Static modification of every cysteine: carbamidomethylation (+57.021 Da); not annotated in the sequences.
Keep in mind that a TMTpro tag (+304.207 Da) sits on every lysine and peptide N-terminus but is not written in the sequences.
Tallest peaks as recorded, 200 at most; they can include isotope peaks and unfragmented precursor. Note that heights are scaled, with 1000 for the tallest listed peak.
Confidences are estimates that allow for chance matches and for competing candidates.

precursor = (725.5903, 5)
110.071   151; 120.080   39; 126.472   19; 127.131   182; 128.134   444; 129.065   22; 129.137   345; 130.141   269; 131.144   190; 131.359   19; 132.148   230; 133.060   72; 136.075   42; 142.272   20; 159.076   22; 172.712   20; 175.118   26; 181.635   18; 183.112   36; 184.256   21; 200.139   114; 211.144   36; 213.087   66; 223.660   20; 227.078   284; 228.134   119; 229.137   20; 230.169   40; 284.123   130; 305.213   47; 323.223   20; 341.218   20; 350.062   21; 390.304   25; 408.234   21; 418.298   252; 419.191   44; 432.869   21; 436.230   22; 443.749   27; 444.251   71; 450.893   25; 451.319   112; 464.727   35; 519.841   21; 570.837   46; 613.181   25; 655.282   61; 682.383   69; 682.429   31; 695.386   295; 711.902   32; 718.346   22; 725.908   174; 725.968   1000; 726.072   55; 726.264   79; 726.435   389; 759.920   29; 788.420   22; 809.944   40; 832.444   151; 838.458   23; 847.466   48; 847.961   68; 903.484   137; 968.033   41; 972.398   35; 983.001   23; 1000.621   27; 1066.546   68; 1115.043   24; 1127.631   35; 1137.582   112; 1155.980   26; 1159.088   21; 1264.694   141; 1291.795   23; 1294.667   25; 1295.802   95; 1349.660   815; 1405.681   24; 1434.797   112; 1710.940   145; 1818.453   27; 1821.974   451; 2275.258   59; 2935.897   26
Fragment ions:
175.118,y1
695.386,y5
832.444,y6
903.484,y7
1066.546,y8
1137.582,y9
1349.660,y11
418.298,b1
1127.631,b9
1264.694,b10
682.383,b11^2
1434.797,b12
847.466,b15^2
1821.974,b16
968.033,b17^2
2275.258,b20
759.920,b13-NH3^2
809.944,b14-H2O^2
838.458,b15-H2O^2
390.304,a1
129.065,AG internal
159.076,TG internal
200.139,LN-CO internal
211.144,IP internal
213.087,PD internal
228.134,LN internal
284.123,PAD internal
341.218,ILN internal
655.282,PDAYAH internal
110.071,imm. H
120.080,imm. F
136.075,imm. Y
305.213,tag ion
127.131,tag reporter
128.134,tag reporter
129.137,tag reporter
130.141,tag reporter
131.144,tag reporter
132.148,tag reporter
229.137,LN internal+i
847.961,b15^2+i
Best match: IPADQGIAGHVATTGQILNIPDAYAHPLFYR
Confidence: firm, 99%
Competing matches: none found
Mods: only the fixed ones | Chemical formula: C160[13C]7H256N42[15N]2O46 | Mass error: -1.9 ppm | Taxon: Rattus norvegicus | Order taken from the database: P2-G9, T13-G15, L18-I20, P21-D22, P27-Y30

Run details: Derived from Rattus norvegicus. Protein digestion was performed with trypsin. The instrument in this experiment was Orbitrap Exploris 480. Where isotope peaks gave a fragment's charge, it was converted to its singly charged m/z.